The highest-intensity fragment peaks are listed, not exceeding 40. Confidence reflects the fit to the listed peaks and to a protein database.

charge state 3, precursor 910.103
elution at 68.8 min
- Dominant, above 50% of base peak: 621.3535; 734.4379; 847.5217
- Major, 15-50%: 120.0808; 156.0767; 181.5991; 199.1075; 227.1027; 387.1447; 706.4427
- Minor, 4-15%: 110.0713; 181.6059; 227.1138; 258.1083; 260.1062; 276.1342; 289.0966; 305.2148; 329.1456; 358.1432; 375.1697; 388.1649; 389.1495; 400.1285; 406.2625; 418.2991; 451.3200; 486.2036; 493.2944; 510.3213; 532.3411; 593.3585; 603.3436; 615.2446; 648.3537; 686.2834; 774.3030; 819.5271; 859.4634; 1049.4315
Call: [TMTpro]-TSQLIPEMQEAFFQC[Carbamidomethyl]QVC[Carbamidomethyl]AH (prob. 99%)
Molecular formula: C112[13C]7H183N29[15N]2O36S3
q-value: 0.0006
Protein: DNA replication licensing factor MCM4 (Mcm4, P49717)
Position in protein: 291-310
Neutral mass: 2727.287 Da
Cleavage: one end was not made by the enzyme
Ion assignments: 110.0713 H immonium, 120.0808 F immonium, 156.0767 y1, 199.1075 internal-PE-CO, 227.1027 internal-PE, 227.1138 y2, 258.1083 internal-QE, 260.1062 internal-MQ, 276.1342 internal-FQ, 289.0966 internal-QC[Carbamidomethyl], 305.2148 whole tag, 329.1456 internal-QEA, 358.1432 internal-PEM, 387.1447 y3, 388.1649 internal-C[Carbamidomethyl]QV, 389.1495 internal-EMQ, 406.2625 b1, 486.2036 internal-PEMQ, 493.2944 b2, 593.3585 a3, 603.3436 b3-H2O, 615.2446 internal-PEMQE, 621.3535 b3, 686.2834 internal-PEMQEA, 706.4427 a4, 734.4379 b4, 774.3030 y6, 819.5271 a5, 847.5217 b5, 1049.4315 y8

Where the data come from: The sample under study is from Mus musculus. Conditions of this sample: multiplex: pooled TMTpro-16plex channels of mixed experimental conditions. Digestion enzyme: trypsin. Acquisition details: instrument Orbitrap Eclipse, fragmentation HCD.